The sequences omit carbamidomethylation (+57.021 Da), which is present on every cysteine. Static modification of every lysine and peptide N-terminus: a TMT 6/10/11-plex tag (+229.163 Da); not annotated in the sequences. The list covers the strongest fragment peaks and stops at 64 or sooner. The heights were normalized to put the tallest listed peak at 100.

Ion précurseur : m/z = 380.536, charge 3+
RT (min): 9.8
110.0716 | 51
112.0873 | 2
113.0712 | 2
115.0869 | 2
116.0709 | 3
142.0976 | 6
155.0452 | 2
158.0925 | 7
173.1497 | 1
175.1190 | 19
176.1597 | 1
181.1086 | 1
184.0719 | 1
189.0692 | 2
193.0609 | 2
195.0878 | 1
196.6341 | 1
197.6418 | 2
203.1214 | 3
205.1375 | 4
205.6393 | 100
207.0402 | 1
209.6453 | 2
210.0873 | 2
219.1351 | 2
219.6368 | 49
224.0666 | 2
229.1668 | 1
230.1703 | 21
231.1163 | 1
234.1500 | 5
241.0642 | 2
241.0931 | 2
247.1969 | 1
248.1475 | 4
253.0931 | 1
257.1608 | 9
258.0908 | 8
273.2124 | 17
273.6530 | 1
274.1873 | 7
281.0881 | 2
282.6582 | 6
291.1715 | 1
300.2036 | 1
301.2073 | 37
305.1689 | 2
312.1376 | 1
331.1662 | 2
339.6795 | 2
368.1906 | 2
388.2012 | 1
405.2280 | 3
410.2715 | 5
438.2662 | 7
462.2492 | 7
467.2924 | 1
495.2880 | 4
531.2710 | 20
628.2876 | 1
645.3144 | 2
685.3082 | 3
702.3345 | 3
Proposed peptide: AHGNS(-18.01)GMVR - 0.90
Mods: dehydration on S5
Theoretical neutral mass: 1138.5869 Da
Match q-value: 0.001
Protein match: Large ribosomal subunit protein eL33 (RPL35A, P18077)
Fragment ions: [(110.07, "imm H"), (112.09, "imm R-NH3"), (158.09, "y1-NH3"), (175.12, "y1"), (184.07, "internal NS(-18.01)"), (189.07, "internal GM"), (195.09, "internal HG"), (203.12, "internal MV-CO"), (219.64, "b2++"), (230.17, "whole tag"), (231.12, "internal MV"), (241.09, "internal GNS(-18.01)"), (248.15, "b3++"), (257.16, "y2-NH3"), (258.09, "internal S(-18.01)GM"), (273.21, "a1"), (274.19, "y2"), (301.21, "b1"), (305.17, "b4++"), (331.17, "b5-NH3++"), (339.68, "b5++"), (368.19, "b6++"), (388.20, "y3-NH3"), (405.23, "y3"), (410.27, "a2"), (438.27, "b2"), (462.25, "y4"), (467.29, "a3"), (495.29, "b3"), (531.27, "y5"), (628.29, "y6-NH3"), (645.31, "y6"), (685.31, "y7-NH3"), (702.33, "y7")]

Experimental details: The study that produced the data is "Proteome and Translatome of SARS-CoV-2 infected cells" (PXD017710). This one is from Homo sapiens. Sample details: run type: fraction series; material: cells; fraction: 7. Proteins were proteolysed with trypsin. Instrument used: Q Exactive HF. Fragmentation used: HCD.